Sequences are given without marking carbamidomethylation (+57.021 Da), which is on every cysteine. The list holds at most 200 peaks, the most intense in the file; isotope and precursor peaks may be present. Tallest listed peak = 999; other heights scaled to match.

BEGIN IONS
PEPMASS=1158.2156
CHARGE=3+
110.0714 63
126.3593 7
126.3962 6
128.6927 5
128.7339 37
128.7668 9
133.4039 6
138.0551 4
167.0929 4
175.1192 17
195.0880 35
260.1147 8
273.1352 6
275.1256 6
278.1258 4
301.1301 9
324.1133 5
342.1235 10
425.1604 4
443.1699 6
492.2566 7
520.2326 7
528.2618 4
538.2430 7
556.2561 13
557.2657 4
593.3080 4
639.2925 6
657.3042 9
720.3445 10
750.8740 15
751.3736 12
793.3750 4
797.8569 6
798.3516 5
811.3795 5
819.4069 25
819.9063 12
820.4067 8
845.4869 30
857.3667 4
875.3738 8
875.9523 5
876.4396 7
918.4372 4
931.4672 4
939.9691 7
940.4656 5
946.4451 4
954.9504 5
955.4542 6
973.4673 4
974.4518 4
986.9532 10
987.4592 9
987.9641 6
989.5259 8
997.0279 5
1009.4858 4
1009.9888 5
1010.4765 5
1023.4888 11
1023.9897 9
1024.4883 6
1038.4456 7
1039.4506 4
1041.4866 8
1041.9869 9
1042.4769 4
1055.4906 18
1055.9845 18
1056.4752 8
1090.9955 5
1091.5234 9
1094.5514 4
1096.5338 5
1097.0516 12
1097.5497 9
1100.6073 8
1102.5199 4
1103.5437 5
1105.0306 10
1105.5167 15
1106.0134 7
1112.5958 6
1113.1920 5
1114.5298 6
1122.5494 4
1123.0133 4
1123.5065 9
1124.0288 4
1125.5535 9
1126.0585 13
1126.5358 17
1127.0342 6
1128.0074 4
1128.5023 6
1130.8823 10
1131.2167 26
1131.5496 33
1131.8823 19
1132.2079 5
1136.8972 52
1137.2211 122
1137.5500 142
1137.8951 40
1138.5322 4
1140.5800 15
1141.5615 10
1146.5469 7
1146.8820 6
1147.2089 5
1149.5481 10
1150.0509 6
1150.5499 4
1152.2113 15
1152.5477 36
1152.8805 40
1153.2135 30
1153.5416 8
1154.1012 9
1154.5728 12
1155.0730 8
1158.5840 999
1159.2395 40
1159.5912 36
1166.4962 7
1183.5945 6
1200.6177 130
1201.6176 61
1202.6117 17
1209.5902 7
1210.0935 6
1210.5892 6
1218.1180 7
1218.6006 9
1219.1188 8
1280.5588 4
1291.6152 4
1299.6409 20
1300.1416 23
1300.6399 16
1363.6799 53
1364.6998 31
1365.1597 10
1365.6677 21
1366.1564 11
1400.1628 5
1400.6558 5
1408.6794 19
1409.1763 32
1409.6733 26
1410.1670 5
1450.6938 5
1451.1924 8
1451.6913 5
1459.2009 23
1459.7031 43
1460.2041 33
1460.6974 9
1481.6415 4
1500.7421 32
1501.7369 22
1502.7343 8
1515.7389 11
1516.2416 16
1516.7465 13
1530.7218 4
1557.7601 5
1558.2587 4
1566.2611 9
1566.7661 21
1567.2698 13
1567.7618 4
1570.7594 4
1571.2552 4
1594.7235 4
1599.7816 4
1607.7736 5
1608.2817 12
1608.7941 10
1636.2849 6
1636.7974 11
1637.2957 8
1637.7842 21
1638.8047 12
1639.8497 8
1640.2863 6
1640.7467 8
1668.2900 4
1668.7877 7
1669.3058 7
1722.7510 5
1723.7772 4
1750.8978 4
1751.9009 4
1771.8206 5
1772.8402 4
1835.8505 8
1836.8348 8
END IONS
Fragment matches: [(110.07, "immonium H"), (167.09, "a2"), (175.12, "y1"), (195.09, "b2"), (273.14, "int(HY-CO)"), (275.13, "int(HH)"), (278.13, "b3-CH4SO"), (301.13, "int(HY)"), (324.11, "b3-H2O"), (342.12, "b3"), (425.16, "b4-H2O"), (443.17, "b4"), (492.26, "b5-CH4SO"), (520.23, "y4"), (528.26, "a5"), (538.24, "b5-H2O"), (556.26, "b5"), (593.31, "b6-CH4SO"), (639.29, "b6-H2O"), (657.30, "b6"), (720.34, "y6"), (750.87, "y13 2+"), (751.37, "y13 2+ iso1"), (797.86, "b14 2+"), (798.35, "b14 2+ iso1"), (811.38, "b8-CH4SO"), (819.41, "y7"), (820.41, "y7 iso1"), (857.37, "b8-H2O"), (875.37, "b8"), (875.95, "y15 2+"), (918.44, "b16 2+"), (931.47, "y16-NH3 2+"), (939.97, "y16 2+"), (940.47, "y16 2+ iso1"), (986.95, "b17 2+"), (987.46, "b17 2+ iso1"), (987.96, "b17 2+ iso2"), (989.53, "y9"), (1038.45, "b9"), (1039.45, "b9 iso1"), (1055.49, "b18 2+"), (1055.98, "b18 2+ iso1"), (1097.05, "y19 2+"), (1097.55, "y19 2+ iso1"), (1128.01, "b19-H2O 2+"), (1128.50, "b19-H2O 2+ iso1"), (1152.21, "p-H2O 3+"), (1152.55, "p-NH3 3+"), (1152.88, "p-NH3 3+ iso1"), (1153.21, "p-NH3 3+ iso2"), (1153.54, "p-NH3 3+ iso3"), (1166.50, "b10"), (1183.59, "y11-NH3"), (1200.62, "y11"), (1201.62, "y11 iso1"), (1202.61, "y11 iso2"), (1209.59, "y21-NH3 2+"), (1210.09, "y21-NH3 2+ iso1"), (1210.59, "y21-NH3 2+ iso2"), (1218.12, "y21 2+"), (1280.56, "b11"), (1299.64, "y22 2+"), (1300.14, "y22 2+ iso1"), (1300.64, "y22 2+ iso2"), (1363.68, "y12"), (1365.16, "y23 2+"), (1365.67, "y23 2+ iso1"), (1400.16, "y24-NH3 2+"), (1400.66, "y24-NH3 2+ iso1"), (1408.68, "y24 2+"), (1409.18, "y24 2+ iso1"), (1409.67, "y24 2+ iso2"), (1410.17, "y24 2+ iso3"), (1450.69, "y25-NH3 2+"), (1451.19, "y25-NH3 2+ iso1"), (1451.69, "y25-NH3 2+ iso2"), (1459.20, "y25 2+"), (1459.70, "y25 2+ iso1"), (1460.20, "y25 2+ iso2"), (1460.70, "y25 2+ iso3"), (1481.64, "b13"), (1500.74, "y13"), (1501.74, "y13 iso1"), (1502.73, "y13 iso2"), (1515.74, "y26 2+"), (1516.24, "y26 2+ iso1"), (1516.75, "y26 2+ iso2"), (1557.76, "y27-NH3 2+"), (1558.26, "y27-NH3 2+ iso1"), (1566.26, "y27 2+"), (1566.77, "y27 2+ iso1"), (1567.27, "y27 2+ iso2"), (1567.76, "y27 2+ iso3"), (1594.72, "b14"), (1636.28, "y29-CH4SO 2+"), (1636.80, "y29-CH4SO 2+ iso1"), (1637.30, "y29-CH4SO 2+ iso2"), (1637.78, "y14"), (1640.75, "b29-H2O 2+"), (1668.29, "y29 2+"), (1668.79, "y29 2+ iso1"), (1722.75, "b15"), (1750.90, "y15"), (1751.90, "y15 iso1"), (1835.85, "b16")]
Candidate sequences: {"HGM[Oxidation]TLTSMYQNSNIQIHHYPNGIVTVNCAR": 0.99}
PTMs: oxidation on M3 | Molecular formula: C147H230N46O46S3 | Theoretical neutral mass: 3471.6234 Da | Precursor error: +0.4 ppm | Matched intensity: 40% | Bonds covered: 23 of 29 | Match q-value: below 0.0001 | Neutral mass: 3471.625 Da

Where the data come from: The origin of the sample is Homo sapiens. Recorded for this sample: material: integrin adhesion complexes from keratinocytes; time: 72 h culture; extract: DTBP-crosslinked integrin adhesion complex isolation, in-gel trypsin digestion. The digestion used trypsin. The mass spectrometer was Q Exactive HF.